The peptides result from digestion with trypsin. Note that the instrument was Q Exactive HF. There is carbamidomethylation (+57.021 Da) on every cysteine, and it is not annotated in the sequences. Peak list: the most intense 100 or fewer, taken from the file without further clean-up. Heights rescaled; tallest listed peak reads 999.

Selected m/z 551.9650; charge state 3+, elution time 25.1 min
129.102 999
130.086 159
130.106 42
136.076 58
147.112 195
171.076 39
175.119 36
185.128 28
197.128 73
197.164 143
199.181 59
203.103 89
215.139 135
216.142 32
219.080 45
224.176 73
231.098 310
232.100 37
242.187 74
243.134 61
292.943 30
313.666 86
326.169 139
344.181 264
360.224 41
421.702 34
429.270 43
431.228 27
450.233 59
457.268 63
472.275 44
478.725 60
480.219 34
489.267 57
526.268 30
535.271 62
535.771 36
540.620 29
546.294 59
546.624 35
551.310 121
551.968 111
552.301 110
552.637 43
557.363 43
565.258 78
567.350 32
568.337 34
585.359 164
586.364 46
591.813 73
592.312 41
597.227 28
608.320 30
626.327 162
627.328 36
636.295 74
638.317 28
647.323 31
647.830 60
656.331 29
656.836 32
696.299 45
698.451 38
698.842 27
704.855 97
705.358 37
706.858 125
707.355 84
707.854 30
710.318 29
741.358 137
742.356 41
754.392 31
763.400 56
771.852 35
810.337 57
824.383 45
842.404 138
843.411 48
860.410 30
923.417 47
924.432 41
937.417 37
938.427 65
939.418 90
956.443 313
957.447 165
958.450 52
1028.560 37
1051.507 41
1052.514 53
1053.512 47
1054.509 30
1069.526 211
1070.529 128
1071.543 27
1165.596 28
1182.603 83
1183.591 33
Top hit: unassigned